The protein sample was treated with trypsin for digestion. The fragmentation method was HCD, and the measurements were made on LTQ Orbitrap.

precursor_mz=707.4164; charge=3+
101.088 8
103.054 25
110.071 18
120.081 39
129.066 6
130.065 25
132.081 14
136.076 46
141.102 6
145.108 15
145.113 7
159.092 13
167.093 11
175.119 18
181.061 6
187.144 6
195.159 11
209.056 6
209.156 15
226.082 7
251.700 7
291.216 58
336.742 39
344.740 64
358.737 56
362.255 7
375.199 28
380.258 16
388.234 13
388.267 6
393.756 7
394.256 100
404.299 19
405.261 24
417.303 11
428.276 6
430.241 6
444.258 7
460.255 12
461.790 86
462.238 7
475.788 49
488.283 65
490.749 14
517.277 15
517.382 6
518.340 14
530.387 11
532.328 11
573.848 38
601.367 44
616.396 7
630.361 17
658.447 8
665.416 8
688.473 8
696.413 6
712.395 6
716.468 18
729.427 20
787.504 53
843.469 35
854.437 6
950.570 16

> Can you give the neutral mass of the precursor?
Evaluating 3 × (m/z − 1.00728) gives 2119.227 Da.

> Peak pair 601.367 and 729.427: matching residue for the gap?
Difference 128.060, in line with glutamine (Q) (residue mass 128.059).

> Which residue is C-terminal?
R, that is, arginine.

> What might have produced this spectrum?
1. [iTRAQ4plex]-K[iTRAQ4plex]LWAYLTINQLLAER [0.99]

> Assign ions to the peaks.
136.076 = Y immonium, 145.108 = cleaved tag, 159.092 = W immonium, 175.119 = y1, 209.156 = b1^2, 358.737 = b3^2, 375.199 = y3, 394.256 = b4^2, 417.303 = b1, 475.788 = b5^2, 488.283 = y4, 530.387 = b2, 532.328 = b6^2, 573.848 = b7-H2O^2, 601.367 = y5, 688.473 = a3, 696.413 = b9^2, 712.395 = y6-NH3, 716.468 = b3, 729.427 = y6, 787.504 = b4, 843.469 = y7, 950.570 = b5

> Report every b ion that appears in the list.
b1, b2, b3, b4, b5, b6 and b9.

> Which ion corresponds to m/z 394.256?
mz=394.256; ion=b4^2; description=the first 4 residues (KLWA), charge 2+

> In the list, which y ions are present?
y1, y3, y4, y5, y6 and y7.

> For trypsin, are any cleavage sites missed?
1, after K1.